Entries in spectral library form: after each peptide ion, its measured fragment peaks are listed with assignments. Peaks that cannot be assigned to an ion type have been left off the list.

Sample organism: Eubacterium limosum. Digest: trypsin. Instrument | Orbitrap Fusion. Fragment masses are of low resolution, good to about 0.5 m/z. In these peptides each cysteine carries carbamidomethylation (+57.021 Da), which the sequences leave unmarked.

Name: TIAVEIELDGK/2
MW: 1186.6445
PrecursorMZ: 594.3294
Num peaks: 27
187.2 23 a2 or y2-NH3
215.1 26 b2
286.2 15 b3
319.3 9 y3
385.3 17 b4
386.3 4 b4 iso1
432.3 12 y4
514.4 5 b5
561.3 15 y5
562.4 3 y5 iso1
585.6 46 precursor-H2O 2+
609.4 5 b6-H2O
627.4 6 b6
674.6 16 y6
738.4 4 b7-H2O
756.4 6 b7
803.5 47 y7
804.5 15 y7 iso1
851.5 6 b8-H2O
869.5 5 b8
902.6 26 y8
903.5 5 y8 iso1
955.7 3 y9-H2O
973.6 100 y9
974.6 51 y9 iso1
984.5 6 b9
1041.7 5 b10
Estimated confidence: almost certain, 99%

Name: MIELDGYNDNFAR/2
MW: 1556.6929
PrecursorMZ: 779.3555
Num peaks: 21
374.1 39 b3
487.2 15 b4
602.3 43 b5
622.3 19 y5
657.4 42 y11 2+
736.3 59 y6
737.2 17 y6 iso1
770.2 91 precursor-H2O 2+
822.3 27 b7
823.4 11 b7 iso1
899.4 15 y7
956.4 100 y8
957.4 34 y8 iso1
1071.4 79 y9
1072.4 35 y9 iso1
1184.4 39 y10
1185.5 32 y10 iso1
1295.5 13 b11-NH3 or y11-H2O
1312.5 13 b11
1313.5 50 y11
1314.6 21 y11 iso1
Estimated confidence: almost certain, 99%

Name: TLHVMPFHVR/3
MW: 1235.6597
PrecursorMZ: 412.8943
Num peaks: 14
175.1 2 y1
187.2 8 a2
215.1 3 b2
274.1 3 y2
328.1 11 y5 2+
341.6 100 y8 3+
352.1 5 b3
393.8 7 y6 2+
407.0 57 precursor-H2O 3+
511.8 39 y8 2+
655.3 7 y5
656.4 2 y5 iso1
786.4 4 y6
787.3 1 y6 iso1
Estimated confidence: almost certain, 99%

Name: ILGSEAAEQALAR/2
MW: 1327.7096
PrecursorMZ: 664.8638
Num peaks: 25
246.1 20 y2
359.3 22 y3
430.3 28 y4
553.2 13 b6-H2O
558.4 32 y5
559.4 11 y5 iso1
571.3 17 b6
608.4 19 y12 2+
642.4 33 b7
655.9 100 precursor-H2O 2+
687.3 37 y6
688.5 9 y6 iso1
758.4 64 y7
759.4 10 y7 iso1
771.5 9 b8
829.4 48 y8
830.3 18 y8 iso1
882.4 18 b9-NH3
958.5 15 y9
970.6 18 b10
1045.6 10 y10
1083.5 41 b11
1102.5 67 y11
1103.6 36 y11 iso1
1154.7 11 b12
Estimated confidence: almost certain, 99%